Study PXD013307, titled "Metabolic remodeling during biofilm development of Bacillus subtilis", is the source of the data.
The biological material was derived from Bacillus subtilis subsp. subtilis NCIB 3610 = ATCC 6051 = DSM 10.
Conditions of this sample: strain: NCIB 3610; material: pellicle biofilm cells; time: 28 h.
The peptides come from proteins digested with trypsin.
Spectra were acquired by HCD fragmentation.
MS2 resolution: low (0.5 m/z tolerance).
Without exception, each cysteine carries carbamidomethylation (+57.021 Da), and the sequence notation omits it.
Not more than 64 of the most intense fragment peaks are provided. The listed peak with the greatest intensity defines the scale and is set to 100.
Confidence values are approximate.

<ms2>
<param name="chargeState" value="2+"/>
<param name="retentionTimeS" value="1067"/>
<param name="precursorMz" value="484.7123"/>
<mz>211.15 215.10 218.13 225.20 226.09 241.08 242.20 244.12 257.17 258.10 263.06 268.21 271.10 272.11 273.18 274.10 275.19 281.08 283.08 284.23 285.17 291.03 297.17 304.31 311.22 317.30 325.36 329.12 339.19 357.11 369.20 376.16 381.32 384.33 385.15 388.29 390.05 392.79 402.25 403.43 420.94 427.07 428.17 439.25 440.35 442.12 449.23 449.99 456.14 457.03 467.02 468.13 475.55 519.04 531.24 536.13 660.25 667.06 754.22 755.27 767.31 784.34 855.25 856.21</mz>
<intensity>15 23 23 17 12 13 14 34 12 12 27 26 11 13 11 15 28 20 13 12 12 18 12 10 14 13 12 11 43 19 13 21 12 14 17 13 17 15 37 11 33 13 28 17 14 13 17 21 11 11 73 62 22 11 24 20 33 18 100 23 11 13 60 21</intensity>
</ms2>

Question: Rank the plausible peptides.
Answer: LTSMCNDK
Conf.: 99%

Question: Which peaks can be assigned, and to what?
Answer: 754.22 y6, 855.25 y7, 755.27 y6 isotope, 215.10 b2, 475.55 parent-H2O^2+, 376.16 y3, 856.21 y7 isotope, 536.13 y4, 274.10 a3

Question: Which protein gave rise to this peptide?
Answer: GTP cyclohydrolase 1 type 2 homolog (yqfO, P54472), residues 347 to 354.

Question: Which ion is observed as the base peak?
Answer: The peak at m/z 754.22 is assigned to y6, which represents the last 6 residues (SMCNDK), charge 1+.

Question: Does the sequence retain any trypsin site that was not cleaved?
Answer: No, none.

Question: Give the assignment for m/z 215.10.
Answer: The peak at m/z 215.10 is b2: the first 2 residues (LT), charge 1+.